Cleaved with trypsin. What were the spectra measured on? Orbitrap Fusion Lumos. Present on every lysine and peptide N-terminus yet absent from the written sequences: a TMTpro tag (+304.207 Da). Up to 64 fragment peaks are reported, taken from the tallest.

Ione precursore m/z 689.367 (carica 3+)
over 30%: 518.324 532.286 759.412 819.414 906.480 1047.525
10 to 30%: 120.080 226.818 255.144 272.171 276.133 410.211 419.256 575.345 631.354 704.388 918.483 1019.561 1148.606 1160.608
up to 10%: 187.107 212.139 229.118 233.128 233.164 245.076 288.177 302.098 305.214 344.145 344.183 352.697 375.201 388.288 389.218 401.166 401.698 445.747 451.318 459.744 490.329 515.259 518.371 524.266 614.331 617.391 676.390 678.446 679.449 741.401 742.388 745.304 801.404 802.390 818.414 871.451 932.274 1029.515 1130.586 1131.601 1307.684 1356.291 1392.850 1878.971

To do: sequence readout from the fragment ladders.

Precursor (3+) at m/z 689.367: neutral mass 2065.079 Da.

y-ion series, C-terminus onward, starting at 19.018 (water plus a proton):
y2 272.171: +253.153 = maybe P + R; order not shown
y4 532.286: +260.115 = maybe L/I + M(+15.99), or P + Y; order not shown
y5 631.354: +99.068 = V
y6 759.412: +128.058 = Q
y7 906.480: +147.068 = F
y8 1019.561: +113.081 = L/I
y9 1148.606: +129.045 = E
From the last y ion up to MH+: 917.48 = a stretch that the mass alone does not identify

Start at 1.007 (a proton) and follow the b series from the N-terminus:
b1 419.256: +418.249 = N with the terminal +304.21
b2 518.324: +99.068 = V
b3 575.345: +57.021 = G
b4 704.388: +129.043 = E
b5 819.414: +115.026 = D
b6 918.483: +99.069 = V
b7 1047.525: +129.042 = E
b8 1160.608: +113.083 = L/I
b9 1307.684: +147.076 = F

From these steps alone: NVGEDVELFQV{260.115}{253.153}. L stands for leucine or isoleucine, which have the same mass.

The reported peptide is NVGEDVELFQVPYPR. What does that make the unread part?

260.115 Da is PY, whose residues add up to 260.116.
253.153 Da is PR, whose residues add up to 253.154.
Whole peptide: calculated 2065.080 Da, measured 2065.079.

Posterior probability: 0.99
Labelled peaks:
b5 819.414
y4 532.286
b7 1047.525
y7 906.480
y6 759.412
b2 518.324
y5 631.354
b1 419.256
y2-NH3 255.144
b4 704.388
b6 918.483
y8 1019.561
b3 575.345
y9 1148.606
F immonium 120.080
y2 272.171
internal-FQ 276.133
b8 1160.608
internal-GED 302.098
y6-NH3 742.388
y4-NH3 515.259
a2 490.329
internal-VGED 401.166
internal-EDV 344.145
internal-LFQ 389.218
b9 1307.684
internal-VE 229.118
internal-ED 245.076
internal-FQV 375.201
cleaved tag 305.214
y5-NH3 614.331
b5-H2O 801.404
y9-H2O 1130.586
b7-H2O 1029.515
a4 676.390
b5-NH3 802.390